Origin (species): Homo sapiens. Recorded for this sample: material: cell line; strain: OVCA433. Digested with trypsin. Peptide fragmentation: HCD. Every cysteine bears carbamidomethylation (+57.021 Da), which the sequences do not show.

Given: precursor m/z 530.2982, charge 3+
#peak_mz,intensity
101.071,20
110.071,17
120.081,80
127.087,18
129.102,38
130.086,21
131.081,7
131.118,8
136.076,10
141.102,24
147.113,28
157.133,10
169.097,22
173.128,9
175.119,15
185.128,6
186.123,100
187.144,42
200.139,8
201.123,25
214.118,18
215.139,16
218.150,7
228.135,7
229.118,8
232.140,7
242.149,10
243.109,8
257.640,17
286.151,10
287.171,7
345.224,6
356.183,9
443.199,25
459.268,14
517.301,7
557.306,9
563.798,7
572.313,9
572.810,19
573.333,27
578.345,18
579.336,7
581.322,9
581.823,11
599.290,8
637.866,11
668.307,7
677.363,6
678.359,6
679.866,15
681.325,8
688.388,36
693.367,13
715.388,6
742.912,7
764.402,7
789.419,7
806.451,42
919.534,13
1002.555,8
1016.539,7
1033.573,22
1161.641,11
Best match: NVTLQNIIDRFQK [high]
Modifications: none | Elemental formula: C70H117N21O21 | Calculated mass: 1587.8733 Da | Mass error: -0.3 ppm | Intensity explained: 64%
Fragment assignments: 101.071 immonium Q, 120.081 immonium F, 129.102 y1-H2O, 130.086 y1-NH3, 147.113 y1, 173.128 VT-CO internal, 186.123 a2, 187.144 TL-CO internal, 200.139 NI-CO internal, 201.123 VT internal, 214.118 b2, 215.139 TL internal, 228.135 NI internal, 229.118 ID internal, 242.149 LQ internal, 243.109 QN internal, 287.171 a3, 572.313 y9-H2O^2, 572.810 y9-NH3^2, 578.345 y4, 581.322 y9^2, 581.823 y9^2 iso1, 637.866 y10^2, 688.388 y11^2, 693.367 y5, 789.419 y6-NH3, 806.451 y6, 919.534 y7, 1033.573 y8, 1161.641 y9